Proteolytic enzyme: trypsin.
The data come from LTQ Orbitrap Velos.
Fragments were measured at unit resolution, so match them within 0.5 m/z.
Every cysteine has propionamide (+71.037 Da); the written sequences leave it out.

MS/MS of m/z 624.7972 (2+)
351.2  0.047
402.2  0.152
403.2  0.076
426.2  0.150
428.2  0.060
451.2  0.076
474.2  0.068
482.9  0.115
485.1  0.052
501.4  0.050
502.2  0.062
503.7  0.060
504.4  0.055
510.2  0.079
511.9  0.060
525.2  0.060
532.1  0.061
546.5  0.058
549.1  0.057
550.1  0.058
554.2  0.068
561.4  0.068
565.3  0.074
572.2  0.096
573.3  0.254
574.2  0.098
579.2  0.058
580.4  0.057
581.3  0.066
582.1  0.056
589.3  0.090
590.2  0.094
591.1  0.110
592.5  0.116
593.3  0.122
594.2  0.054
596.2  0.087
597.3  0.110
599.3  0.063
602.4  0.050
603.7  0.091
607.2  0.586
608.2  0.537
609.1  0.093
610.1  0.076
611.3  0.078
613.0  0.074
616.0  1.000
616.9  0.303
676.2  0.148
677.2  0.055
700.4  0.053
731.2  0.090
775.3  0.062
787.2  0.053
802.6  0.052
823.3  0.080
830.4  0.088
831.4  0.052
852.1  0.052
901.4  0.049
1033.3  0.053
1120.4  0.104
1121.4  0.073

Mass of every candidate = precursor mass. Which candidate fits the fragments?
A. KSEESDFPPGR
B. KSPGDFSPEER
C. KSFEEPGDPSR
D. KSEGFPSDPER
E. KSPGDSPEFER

A, namely KSEESDFPPGR.

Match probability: 99%
Assignments:
426.2  y4
474.2  b4
573.3  y5
574.2  y5 iso1
616.0  parent-H2O++
676.2  b6
677.2  b6 iso1
775.3  y7
823.3  b7
1033.3  y9
1120.4  y10
1121.4  y10 iso1